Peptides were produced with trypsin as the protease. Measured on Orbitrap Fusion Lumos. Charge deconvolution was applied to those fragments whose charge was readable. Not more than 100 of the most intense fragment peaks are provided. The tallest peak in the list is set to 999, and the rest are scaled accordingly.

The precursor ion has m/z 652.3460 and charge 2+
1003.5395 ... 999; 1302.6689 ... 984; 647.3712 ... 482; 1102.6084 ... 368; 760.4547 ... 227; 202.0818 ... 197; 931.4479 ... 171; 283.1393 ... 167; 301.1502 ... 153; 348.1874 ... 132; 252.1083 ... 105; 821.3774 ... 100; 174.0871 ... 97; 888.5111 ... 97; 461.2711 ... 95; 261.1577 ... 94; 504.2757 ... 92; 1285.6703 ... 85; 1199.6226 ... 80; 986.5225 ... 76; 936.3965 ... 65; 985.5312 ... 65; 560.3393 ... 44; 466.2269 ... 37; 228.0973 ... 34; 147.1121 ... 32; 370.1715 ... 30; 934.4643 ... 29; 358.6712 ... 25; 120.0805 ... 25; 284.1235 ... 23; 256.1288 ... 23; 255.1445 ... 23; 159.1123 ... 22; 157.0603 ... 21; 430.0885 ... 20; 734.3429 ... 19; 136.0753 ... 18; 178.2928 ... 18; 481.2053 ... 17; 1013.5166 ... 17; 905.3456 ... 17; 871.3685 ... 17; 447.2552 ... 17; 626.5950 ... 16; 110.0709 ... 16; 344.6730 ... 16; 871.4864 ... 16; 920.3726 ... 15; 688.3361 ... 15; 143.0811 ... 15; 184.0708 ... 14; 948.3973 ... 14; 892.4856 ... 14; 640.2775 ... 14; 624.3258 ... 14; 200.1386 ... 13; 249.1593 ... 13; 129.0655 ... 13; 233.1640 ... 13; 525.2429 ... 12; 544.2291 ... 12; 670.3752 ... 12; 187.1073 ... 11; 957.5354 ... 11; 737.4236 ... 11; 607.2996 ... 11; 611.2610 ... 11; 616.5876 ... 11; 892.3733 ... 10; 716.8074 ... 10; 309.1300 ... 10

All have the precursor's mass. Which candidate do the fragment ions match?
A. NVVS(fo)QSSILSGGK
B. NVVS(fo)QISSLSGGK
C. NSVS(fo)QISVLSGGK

C
Matching the b and y ions to the spectrum gives 4 for A, 4 for B and 12 for C.

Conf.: probable, 90%
Assignments: y1 (147.1121), a2 (174.0871), b2-H2O (184.0708), y2-NH3 (187.1073), b2 (202.0818), y3 (261.1577), b3-H2O (283.1393), b3-NH3 (284.1235), b3 (301.1502), y4 (348.1874), y5 (461.2711), y6 (560.3393), y7 (647.3712), y8 (760.4547), y9-NH3 (871.4864), y9 (888.5111), y10-H2O (985.5312), y10-NH3 (986.5225), y10 (1003.5395), y11 (1102.6084)